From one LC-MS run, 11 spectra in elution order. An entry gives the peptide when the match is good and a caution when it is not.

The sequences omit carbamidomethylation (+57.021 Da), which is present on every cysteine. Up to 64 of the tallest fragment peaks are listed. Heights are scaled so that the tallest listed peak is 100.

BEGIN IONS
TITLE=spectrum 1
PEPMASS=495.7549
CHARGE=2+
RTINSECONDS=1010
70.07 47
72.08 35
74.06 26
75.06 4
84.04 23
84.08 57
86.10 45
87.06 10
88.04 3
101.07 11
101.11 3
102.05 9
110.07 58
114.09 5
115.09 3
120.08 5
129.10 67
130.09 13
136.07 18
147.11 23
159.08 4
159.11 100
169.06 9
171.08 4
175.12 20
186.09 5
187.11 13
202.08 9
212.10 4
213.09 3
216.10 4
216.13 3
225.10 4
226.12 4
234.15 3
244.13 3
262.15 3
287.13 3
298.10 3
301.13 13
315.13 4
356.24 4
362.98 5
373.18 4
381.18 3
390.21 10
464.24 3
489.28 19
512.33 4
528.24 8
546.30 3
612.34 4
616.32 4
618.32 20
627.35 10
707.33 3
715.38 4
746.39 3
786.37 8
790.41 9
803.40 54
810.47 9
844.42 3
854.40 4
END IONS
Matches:
1) SVGQEVQSR with an M+1 precursor (99%)
Mods: none
Elemental formula: C39H68N14O16
Protein's organism: Mytilus edulis
Labelled peaks: 175.12 (y1+ +R) | 262.15 (y2+ +S) | 390.21 (y3+ +Q) | 489.28 (y4+ +V) | 618.32 (y5+ +E) | 803.40 (y7+ +GQ) | 187.11 (b2+ +SV) | 244.13 (b3+ +G) | 373.18 (y3-NH3+) | 786.37 (y7-NH3+) | 226.12 (b3-H2O+) | 159.11 (a2+) | 216.13 (a3+) | 315.13 (internal GQE) | 72.08 (immonium V) | 84.04 (immonium E-H2O) | 101.07 (immonium Q) | 102.05 (immonium E)

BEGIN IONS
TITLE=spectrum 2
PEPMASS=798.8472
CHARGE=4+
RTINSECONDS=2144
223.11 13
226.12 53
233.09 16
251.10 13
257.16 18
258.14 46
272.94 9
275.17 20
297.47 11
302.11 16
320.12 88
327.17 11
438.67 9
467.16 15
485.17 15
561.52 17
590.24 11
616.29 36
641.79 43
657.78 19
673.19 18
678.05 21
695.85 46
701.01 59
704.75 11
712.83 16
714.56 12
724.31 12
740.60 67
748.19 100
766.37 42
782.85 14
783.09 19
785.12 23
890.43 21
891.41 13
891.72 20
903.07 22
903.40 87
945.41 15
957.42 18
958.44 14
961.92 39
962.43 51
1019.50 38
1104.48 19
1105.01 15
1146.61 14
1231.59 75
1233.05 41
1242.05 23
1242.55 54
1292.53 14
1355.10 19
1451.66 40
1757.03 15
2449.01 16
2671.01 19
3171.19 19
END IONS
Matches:
1) YSSM(ox)PQTNNTEGYNHGYPDEKDRTDQK with an M+1 precursor (70%)
2) YSSM(ox)PQTNNTEGYN(deam)HGYPDEKDRTDQK (5%)
3) YSSM(ox)PQTNN(deam)TEGYNHGYPDEKDRTDQK (5%)
4) YSSM(ox)PQTN(deam)NTEGYNHGYPDEKDRTDQK (5%)
A deamidated peptide is hard to tell from a heavier isotope of the unmodified one.
Protein's organism: Mytilus edulis
Labelled peaks, assuming the first: 275.17 (y2+ +QK) | 1019.50 (y8+) | 1231.59 (y10+ +PD) | 616.29 (y10++) | 1451.66 (y12+ +GY) | 961.92 (y16++) | 903.07 (y23+++) | 251.10 (b2+ +YS) | 485.17 (b4+ +SM(ox)) | 257.16 (y2-H2O+) | 258.14 (y2-NH3+) | 1233.05 (y21-NH3++) | 233.09 (b2-H2O+) | 320.12 (b3-H2O+) | 467.16 (b4-H2O+) | 223.11 (a2+) | 327.17 (internal PQT) | 903.40 (y23+++ isotope) | 962.43 (y16++ isotope)

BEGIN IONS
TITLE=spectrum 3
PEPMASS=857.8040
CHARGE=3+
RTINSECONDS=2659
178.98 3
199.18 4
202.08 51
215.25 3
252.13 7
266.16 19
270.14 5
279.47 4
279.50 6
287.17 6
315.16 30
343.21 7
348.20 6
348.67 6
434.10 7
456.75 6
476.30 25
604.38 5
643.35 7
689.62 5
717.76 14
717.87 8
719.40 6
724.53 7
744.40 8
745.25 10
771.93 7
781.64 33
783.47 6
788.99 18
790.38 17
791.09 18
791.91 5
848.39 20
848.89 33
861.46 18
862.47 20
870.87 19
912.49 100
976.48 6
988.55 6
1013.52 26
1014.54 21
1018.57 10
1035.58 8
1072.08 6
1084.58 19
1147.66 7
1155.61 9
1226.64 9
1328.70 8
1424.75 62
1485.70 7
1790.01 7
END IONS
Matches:
1) SNILDKPIHKPTAAATPATQATPAR with an M+1 precursor (99%)
Mods: none
Elemental formula: C112H188N34O35
Protein's organism: Mytilus edulis
Labelled peaks: 343.21 (y3+ +PAR) | 643.35 (y6+ +QAT) | 744.40 (y7+ +T) | 912.49 (y9+ +PA) | 456.75 (y9++) | 1013.52 (y10+ +T) | 1084.58 (y11+ +A) | 1155.61 (y12+ +A) | 1226.64 (y13+ +A) | 1424.75 (y15+ +PT) | 1072.08 (y21++) | 202.08 (b2+ +SN) | 315.16 (b3+ +I) | 1018.57 (b9+) | 287.17 (a3+) | 252.13 (internal PTA-H2O) | 266.16 (internal HK) | 270.14 (internal PTA) | 348.20 (internal PIH) | 476.30 (internal KPIH)

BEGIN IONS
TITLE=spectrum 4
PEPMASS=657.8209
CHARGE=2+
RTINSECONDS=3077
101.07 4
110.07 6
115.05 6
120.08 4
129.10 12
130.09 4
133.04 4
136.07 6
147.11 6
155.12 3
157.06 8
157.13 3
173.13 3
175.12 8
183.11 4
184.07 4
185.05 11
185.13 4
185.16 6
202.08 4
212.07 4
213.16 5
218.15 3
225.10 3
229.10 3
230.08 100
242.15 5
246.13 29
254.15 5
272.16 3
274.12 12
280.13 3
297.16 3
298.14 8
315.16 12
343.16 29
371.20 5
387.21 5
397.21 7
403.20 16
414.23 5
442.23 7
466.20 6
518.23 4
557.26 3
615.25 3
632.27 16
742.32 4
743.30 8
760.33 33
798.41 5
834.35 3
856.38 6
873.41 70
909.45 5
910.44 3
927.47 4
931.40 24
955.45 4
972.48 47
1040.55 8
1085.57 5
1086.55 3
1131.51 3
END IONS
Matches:
1) NN(deam)IVIQNDNNR (55%)
2) N(deam)NIVIQNDNNR (45%)
The peaks do not settle the modification site.
Protein's organism: Mytilus edulis
Labelled peaks, assuming the first: 175.12 (y1+ +R) | 403.20 (y3+ +NN) | 518.23 (y4+ +D) | 632.27 (y5+ +N) | 760.33 (y6+ +Q) | 873.41 (y7+ +I) | 972.48 (y8+ +V) | 1085.57 (y9+ +I) | 230.08 (b2+ +NN(deam)) | 343.16 (b3+ +I) | 442.23 (b4+ +V) | 615.25 (y5-NH3+) | 742.32 (y6-H2O+) | 743.30 (y6-NH3+) | 856.38 (y7-NH3+) | 955.45 (y8-NH3+) | 212.07 (b2-H2O+) | 202.08 (a2+) | 315.16 (a3+) | 414.23 (a4+) | 185.16 (internal IV-CO) | 213.16 (internal IV) | 242.15 (internal IQ) | 101.07 (immonium Q)

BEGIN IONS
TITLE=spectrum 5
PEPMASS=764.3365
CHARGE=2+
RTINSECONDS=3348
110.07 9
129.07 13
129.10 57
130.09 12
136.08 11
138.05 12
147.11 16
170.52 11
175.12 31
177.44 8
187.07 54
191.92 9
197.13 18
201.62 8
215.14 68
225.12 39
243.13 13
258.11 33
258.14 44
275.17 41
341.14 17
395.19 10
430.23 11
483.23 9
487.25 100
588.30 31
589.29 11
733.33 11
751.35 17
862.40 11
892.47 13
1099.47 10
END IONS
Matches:
1) ELGEAM(ox)EYTPDQK with an M+1 precursor (99%)
Mods: oxidation on M6
Elemental formula: C64H99N15O26S
Protein's organism: Mytilus edulis
Labelled peaks: 147.11 (y1+ +K) | 275.17 (y2+ +Q) | 487.25 (y4+ +PD) | 588.30 (y5+ +T) | 751.35 (y6+ +Y) | 243.13 (b2+ +EL) | 129.10 (y1-H2O+) | 130.09 (y1-NH3+) | 258.14 (y2-NH3+) | 225.12 (b2-H2O+) | 215.14 (a2+) | 187.07 (internal GE) | 258.11 (internal GEA) | 341.14 (internal PDQ) | 136.08 (immonium Y)

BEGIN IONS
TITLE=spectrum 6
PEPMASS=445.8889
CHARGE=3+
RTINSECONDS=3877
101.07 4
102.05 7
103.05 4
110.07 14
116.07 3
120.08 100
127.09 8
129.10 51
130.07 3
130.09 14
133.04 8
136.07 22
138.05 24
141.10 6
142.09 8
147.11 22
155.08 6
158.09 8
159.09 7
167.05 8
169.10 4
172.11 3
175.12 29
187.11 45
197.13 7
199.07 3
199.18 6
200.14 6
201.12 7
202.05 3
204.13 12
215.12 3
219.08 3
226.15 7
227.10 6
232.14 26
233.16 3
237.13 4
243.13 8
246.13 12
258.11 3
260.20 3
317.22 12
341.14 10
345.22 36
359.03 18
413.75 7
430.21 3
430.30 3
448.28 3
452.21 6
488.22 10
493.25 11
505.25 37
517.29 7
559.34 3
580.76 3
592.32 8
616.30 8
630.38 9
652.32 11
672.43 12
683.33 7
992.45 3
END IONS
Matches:
1) DVKPENFCIGR with an M+1 precursor (99%)
Mods: only the fixed ones
Elemental formula: C57H91N17O18S
Labelled peaks: 175.12 (y1+ +R) | 232.14 (y2+ +G) | 345.22 (y3+ +I) | 505.25 (y4+ +C) | 652.32 (y5+ +F) | 992.45 (y8+ +PEN) | 683.33 (b6+) | 158.09 (y1-NH3+) | 215.12 (y2-NH3+) | 488.22 (y8-NH3++) | 187.11 (a2+) | 226.15 (internal KP) | 227.10 (internal PE) | 341.14 (internal PEN) | 102.05 (immonium E) | 120.08 (immonium F) | 133.04 (immonium C(cam))

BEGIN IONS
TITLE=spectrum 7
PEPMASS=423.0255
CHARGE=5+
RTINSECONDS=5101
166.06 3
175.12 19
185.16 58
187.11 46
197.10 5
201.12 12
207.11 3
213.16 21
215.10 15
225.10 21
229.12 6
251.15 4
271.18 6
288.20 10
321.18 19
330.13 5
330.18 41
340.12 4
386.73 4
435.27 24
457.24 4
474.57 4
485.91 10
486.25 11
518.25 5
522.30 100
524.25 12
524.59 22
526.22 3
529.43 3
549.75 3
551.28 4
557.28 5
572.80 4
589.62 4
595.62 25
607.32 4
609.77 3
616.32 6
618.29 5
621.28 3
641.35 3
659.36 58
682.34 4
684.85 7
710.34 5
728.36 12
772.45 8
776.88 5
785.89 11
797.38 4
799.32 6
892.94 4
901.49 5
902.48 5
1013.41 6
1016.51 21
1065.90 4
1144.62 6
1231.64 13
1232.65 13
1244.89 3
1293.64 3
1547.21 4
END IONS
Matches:
1) LVIDVDSHSKDEIHSFIR with an M+1 precursor (99%)
Mods: none
Elemental formula: C93H148N26O30
Labelled peaks: 175.12 (y1+ +R) | 288.20 (y2+ +I) | 435.27 (y3+ +F) | 522.30 (y4+ +S) | 659.36 (y5+ +H) | 330.18 (y5++) | 772.45 (y6+ +I) | 386.73 (y6++) | 901.49 (y7+ +E) | 1016.51 (y8+ +D) | 1144.62 (y9+ +K) | 572.80 (y9++) | 1231.64 (y10+ +S) | 616.32 (y10++) | 684.85 (y11++ +H) | 728.36 (y12++ +S) | 485.91 (y12+++) | 785.89 (y13++ +D) | 524.25 (y13+++) | 557.28 (y14+++ +V) | 892.94 (y15++ +D) | 595.62 (y15+++) | 213.16 (b2+ +LV) | 271.18 (y2-NH3+) | 641.35 (y5-H2O+) | 321.18 (y5-H2O++) | 607.32 (y10-H2O++) | 776.88 (y13-H2O++) | 185.16 (a2+) | 187.11 (internal DV-CO) | 197.10 (internal SH-CO) | 201.12 (internal ID-CO) | 215.10 (internal DV) | 225.10 (internal SH) | 229.12 (internal ID) | 251.15 (internal IH) | 330.13 (internal DVD) | 340.12 (internal DSH) | 486.25 (y12+++ isotope) | 524.59 (y13+++ isotope) | 1232.65 (y10+ isotope)

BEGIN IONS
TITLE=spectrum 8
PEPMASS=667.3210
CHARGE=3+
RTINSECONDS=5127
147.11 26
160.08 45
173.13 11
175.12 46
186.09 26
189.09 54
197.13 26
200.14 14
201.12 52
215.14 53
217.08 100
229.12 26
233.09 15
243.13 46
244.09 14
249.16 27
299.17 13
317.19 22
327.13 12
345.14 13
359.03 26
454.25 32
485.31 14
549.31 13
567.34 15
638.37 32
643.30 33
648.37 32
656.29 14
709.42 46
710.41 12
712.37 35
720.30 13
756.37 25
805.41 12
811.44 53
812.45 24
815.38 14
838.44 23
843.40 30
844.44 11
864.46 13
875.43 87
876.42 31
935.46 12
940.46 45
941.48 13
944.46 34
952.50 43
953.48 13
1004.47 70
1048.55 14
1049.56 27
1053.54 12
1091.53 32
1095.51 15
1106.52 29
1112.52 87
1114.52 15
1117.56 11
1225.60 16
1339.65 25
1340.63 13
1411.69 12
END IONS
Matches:
1) MTGADIANICNEAALHAAR with an M+1 precursor (95%)
Mods: only the fixed ones
Elemental formula: C81H135N27O28S2
Protein's organism: Mytilus edulis
Labelled peaks: 175.12 (y1+ +R) | 317.19 (y3+ +AA) | 454.25 (y4+ +H) | 567.34 (y5+ +L) | 638.37 (y6+ +A) | 709.42 (y7+ +A) | 838.44 (y8+ +E) | 952.50 (y9+ +N) | 1112.52 (y10+ +C) | 1225.60 (y11+ +I) | 1339.65 (y12+ +N) | 233.09 (b2+ +MT) | 935.46 (y9-NH3+) | 1095.51 (y10-NH3+) | 875.43 (y17-NH3++) | 244.09 (internal GAD) | 299.17 (internal IAN) | 345.14 (internal TGAD)

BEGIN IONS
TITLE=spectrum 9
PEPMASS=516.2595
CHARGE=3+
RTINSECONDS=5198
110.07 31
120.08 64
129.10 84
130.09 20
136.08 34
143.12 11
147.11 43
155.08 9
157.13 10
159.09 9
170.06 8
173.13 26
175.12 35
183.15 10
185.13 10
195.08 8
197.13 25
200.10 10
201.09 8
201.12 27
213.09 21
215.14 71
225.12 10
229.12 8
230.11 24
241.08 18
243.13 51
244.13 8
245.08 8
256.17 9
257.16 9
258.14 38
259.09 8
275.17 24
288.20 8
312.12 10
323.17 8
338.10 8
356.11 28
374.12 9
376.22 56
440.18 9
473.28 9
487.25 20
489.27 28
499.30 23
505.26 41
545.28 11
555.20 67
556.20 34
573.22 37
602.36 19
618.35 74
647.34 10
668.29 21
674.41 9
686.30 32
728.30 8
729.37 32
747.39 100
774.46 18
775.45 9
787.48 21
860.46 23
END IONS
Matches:
1) QAEEDLIELETQK with an M+1 precursor (99%)
Mods: none
Elemental formula: C65H108N16O27
Protein's organism: Mytilus edulis
Labelled peaks: 147.11 (y1+ +K) | 275.17 (y2+ +Q) | 376.22 (y3+ +T) | 505.26 (y4+ +E) | 618.35 (y5+ +L) | 747.39 (y6+ +E) | 860.46 (y7+ +I) | 200.10 (b2+ +QA) | 573.22 (b5+ +EED) | 686.30 (b6+ +L) | 129.10 (y1-H2O+) | 130.09 (y1-NH3+) | 257.16 (y2-H2O+) | 258.14 (y2-NH3+) | 487.25 (y4-H2O+) | 729.37 (y6-H2O+) | 312.12 (b3-NH3+) | 440.18 (b4-H2O+) | 555.20 (b5-H2O+) | 668.29 (b6-H2O+) | 201.09 (internal AE) | 201.12 (internal DL-CO) | 215.14 (internal IE-CO) | 225.12 (internal IE-H2O) | 229.12 (internal DL) | 230.11 (internal TQ) | 241.08 (internal EE-H2O) | 243.13 (internal IE) | 245.08 (internal ED) | 259.09 (internal EE) | 356.11 (internal EED-H2O) | 374.12 (internal EED)

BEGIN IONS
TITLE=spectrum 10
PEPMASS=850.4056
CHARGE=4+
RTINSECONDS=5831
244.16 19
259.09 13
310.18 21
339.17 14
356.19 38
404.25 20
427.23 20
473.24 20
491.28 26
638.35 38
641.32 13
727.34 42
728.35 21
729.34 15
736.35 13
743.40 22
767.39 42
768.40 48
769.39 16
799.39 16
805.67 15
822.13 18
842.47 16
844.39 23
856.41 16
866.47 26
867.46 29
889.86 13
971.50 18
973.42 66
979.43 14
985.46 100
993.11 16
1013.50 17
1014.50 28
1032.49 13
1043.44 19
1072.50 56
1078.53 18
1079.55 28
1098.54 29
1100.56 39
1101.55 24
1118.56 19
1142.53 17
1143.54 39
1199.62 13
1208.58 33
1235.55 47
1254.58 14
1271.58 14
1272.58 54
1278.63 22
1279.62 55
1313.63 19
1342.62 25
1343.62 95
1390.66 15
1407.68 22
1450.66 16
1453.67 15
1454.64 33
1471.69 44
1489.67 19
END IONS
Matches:
1) LPPLPGTETQRDFDDEEEEVEEVDQQKPK with an M+1 precursor (90%)
Mods: none
Elemental formula: C145H225N37O57
Protein's organism: Mytilus edulis
Labelled peaks: 244.16 (y2+ +PK) | 743.40 (y6+) | 842.47 (y7+ +V) | 971.50 (y8+ +E) | 1100.56 (y9+ +E) | 1199.62 (y10+ +V) | 729.34 (y12++ +EE) | 973.42 (y16++) | 993.11 (y25+++)

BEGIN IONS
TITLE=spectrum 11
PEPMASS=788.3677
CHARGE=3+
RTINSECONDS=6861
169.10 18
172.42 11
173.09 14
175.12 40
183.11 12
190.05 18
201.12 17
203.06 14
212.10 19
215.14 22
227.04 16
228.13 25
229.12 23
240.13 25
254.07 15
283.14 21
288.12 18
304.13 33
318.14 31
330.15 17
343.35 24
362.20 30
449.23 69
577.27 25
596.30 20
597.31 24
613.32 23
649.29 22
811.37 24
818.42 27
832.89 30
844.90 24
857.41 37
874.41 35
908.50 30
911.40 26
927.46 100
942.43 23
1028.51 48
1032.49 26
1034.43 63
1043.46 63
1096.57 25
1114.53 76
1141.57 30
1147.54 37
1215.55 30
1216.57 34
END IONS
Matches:
1) M(ox)GVADRLDCITADANFFSTNK with an M+1 precursor (99%)
Mods: oxidation on M1
Elemental formula: C99H156N28O35S2
Protein's organism: Mytilus edulis
Labelled peaks: 362.20 (y3+ +TNK) | 449.23 (y4+ +S) | 596.30 (y5+ +F) | 857.41 (y7+ +NF) | 1043.46 (y9+ +DA) | 1114.53 (y10+ +A) | 1215.55 (y11+ +T) | 304.13 (b3+ +M(ox)GV) | 874.41 (b8+) | 1034.43 (b9+ +C) | 1147.54 (b10+ +I) | 173.09 (y3-NH3++) | 240.13 (b3-CH4SO+) | 228.13 (internal GVA) | 288.12 (internal TAD) | 597.31 (y5+ isotope)

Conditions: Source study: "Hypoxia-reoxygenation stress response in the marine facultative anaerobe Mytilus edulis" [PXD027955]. Sample source (organism): Mytilus edulis. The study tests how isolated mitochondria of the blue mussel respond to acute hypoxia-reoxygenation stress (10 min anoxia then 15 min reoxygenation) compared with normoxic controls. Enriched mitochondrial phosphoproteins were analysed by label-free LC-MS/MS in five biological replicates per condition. Sample details: material: digestive gland mitochondria; extract: phosphoprotein enrichment; treatment: normoxic control. The proteins were cleaved with trypsin. Acquired on Q Exactive.